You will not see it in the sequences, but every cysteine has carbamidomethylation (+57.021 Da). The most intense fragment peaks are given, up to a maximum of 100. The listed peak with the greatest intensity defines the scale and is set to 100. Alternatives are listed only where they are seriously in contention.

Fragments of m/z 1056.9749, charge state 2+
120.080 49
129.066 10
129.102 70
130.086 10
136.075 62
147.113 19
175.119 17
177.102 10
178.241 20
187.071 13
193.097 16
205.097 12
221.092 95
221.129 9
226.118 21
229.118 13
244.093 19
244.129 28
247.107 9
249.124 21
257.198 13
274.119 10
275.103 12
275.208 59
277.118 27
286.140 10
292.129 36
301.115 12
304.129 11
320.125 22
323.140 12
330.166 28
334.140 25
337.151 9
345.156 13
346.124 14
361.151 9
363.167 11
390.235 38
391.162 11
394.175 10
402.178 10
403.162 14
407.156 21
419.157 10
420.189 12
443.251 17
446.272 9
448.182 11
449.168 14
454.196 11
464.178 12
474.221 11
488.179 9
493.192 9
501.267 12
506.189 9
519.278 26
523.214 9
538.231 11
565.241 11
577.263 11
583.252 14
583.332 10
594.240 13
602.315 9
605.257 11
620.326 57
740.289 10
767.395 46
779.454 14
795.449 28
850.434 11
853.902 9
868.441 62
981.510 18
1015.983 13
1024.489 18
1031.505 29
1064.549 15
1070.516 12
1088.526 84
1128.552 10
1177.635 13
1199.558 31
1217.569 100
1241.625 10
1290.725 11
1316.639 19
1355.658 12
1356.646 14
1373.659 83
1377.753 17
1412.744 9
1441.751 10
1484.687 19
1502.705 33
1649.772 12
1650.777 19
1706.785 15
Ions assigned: 120.08 -> Imm-F; 129.07 -> internal GA; 129.10 -> y(1)-H2O; 130.09 -> y(1)-NH3; 136.08 -> Imm-Y; 147.11 -> y(1); 177.10 -> internal GF-CO; 187.07 -> internal AN[+0.9840]; 193.10 -> a(2); 205.10 -> internal GF; 221.09 -> b(2); 221.13 -> internal TF-CO; 229.12 -> internal VE; 244.09 -> internal GAN[+0.9840]; 244.13 -> internal DK; 249.12 -> internal TF; 257.20 -> y(2)-H2O; 274.12 -> b(3)-H2O; 275.21 -> y(2); 277.12 -> internal FE; 286.14 -> internal EGV; 292.13 -> b(3); 301.12 -> internal GAN[+0.9840]G; 320.13 -> internal N[+0.9840]GF; 334.14 -> internal GFE; 346.12 -> internal TED; 390.24 -> y(3); 391.16 -> internal AN[+0.9840]GF; 407.16 -> b(4); 449.17 -> internal N[+0.9840]GFE; 464.18 -> b(5); 474.22 -> internal TEDK; 493.19 -> internal FTED; 501.27 -> y(4)-H2O; 519.28 -> y(4); 602.32 -> y(5)-H2O; 620.33 -> y(5); 740.29 -> b(7); 767.40 -> y(6); 850.43 -> y(7)-H2O; 853.90 -> y(15)++; 868.44 -> y(7); 1031.51 -> y(8); 1070.52 -> y(9)-H2O; 1088.53 -> y(9); 1199.56 -> y(10)-H2O; 1217.57 -> y(10); 1316.64 -> y(11); 1355.66 -> y(12)-H2O; 1373.66 -> y(12); 1484.69 -> y(13)-H2O; 1502.71 -> y(13); 1649.77 -> y(14); 1650.78 -> y(14) isotope; 1706.79 -> y(15)
Top candidate: YGAN[+0.9840]GFEGVEGYTFTEDKK (0.99)
Modified residues: deamidation on N4
Elemental formula: C95H133N21O34
Calculated mass: 2111.9324 Da
Explained intensity: 72%
Bond coverage: 17 of 18
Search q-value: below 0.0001
Protein match: Chitobiase (CTM50_11800, A0A2D3NG06)
Species: Prevotella intermedia
Residues whose order the peaks leave open: Y1-G2

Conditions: Sample organism: Prevotella intermedia ATCC 25611 = DSM 20706. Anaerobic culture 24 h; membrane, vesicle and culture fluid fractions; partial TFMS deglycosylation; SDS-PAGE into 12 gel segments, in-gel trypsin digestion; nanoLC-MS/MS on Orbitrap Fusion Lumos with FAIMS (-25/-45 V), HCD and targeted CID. The digesting enzyme was trypsin. MS used: Orbitrap Fusion Lumos.